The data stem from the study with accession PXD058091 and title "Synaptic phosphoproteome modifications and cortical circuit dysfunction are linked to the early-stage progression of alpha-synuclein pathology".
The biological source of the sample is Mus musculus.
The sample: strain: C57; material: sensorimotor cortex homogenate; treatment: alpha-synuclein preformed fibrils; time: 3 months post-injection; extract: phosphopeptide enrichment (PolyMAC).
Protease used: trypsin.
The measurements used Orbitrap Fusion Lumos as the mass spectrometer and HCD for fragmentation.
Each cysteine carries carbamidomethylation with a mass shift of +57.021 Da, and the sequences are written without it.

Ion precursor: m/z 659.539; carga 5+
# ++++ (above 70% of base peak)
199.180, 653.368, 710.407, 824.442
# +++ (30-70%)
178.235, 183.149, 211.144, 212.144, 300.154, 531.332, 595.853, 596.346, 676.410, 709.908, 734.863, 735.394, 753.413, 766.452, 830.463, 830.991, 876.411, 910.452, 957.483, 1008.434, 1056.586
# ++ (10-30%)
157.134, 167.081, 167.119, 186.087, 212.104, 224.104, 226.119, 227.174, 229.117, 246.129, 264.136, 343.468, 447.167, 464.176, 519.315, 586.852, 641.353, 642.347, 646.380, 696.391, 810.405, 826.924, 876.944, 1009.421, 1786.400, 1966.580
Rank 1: IGELEVGQMENIS[Phospho]PGQIIDEPIRPVNIPR - 0.90
PTMs: phosphorylation on S13; Elemental formula: C140H234N39O48PS; Backbone bonds with an ion: 7 of 28; Order not fixed by the main ion series: I1-E3, L4-V6, G7-Q16, P21-R29
Fragment matches:
- 531.332: y9 2+
- 595.853: y10 2+
- 653.368: y11 2+
- 709.908: y12 2+
- 766.452: y13 2+
- 300.154: b3
- 641.353: b6
- 586.852: y10-H2O 2+
- 710.407: y12 2+ iso1